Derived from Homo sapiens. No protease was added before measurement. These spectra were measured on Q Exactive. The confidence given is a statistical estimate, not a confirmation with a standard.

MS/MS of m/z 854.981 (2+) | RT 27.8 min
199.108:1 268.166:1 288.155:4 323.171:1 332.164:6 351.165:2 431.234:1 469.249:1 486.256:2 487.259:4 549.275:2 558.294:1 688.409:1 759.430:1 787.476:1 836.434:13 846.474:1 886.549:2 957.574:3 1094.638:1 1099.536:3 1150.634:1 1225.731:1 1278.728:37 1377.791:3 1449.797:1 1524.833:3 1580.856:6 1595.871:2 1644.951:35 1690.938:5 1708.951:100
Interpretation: LAM[+15.9949]VPSHAVVARTVGGK [very strong]
Theoretical neutral mass: 1707.9454 Da; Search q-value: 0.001; Protein: Serotransferrin (TF, Q29443); Position in protein: 266-282; Organism: Bos taurus; Measured neutral mass: 1707.947 Da
Annotated peaks:
199.108 1 none
268.166 1 b(3)-CH4SO+
288.155 4 none
323.171 1 none
332.164 6 b(3)+
351.165 2 none
431.234 1 b(4)+
469.249 1 none
486.256 2 none
487.259 4 none
549.275 2 none
558.294 1 none
688.409 1 y(7)+
759.430 1 none
787.476 1 y(8)+
836.434 13 none
846.474 1 p-NH3++
886.549 2 y(9)+
957.574 3 y(10)+
1094.638 1 y(11)+
1099.536 3 none
1150.634 1 none
1225.731 1 none
1278.728 37 y(13)+
1377.791 3 y(14)+
1449.797 1 none
1524.833 3 y(15)+
1580.856 6 none
1595.871 2 y(16)+
1644.951 35 none
1690.938 5 none
1708.951 100 p+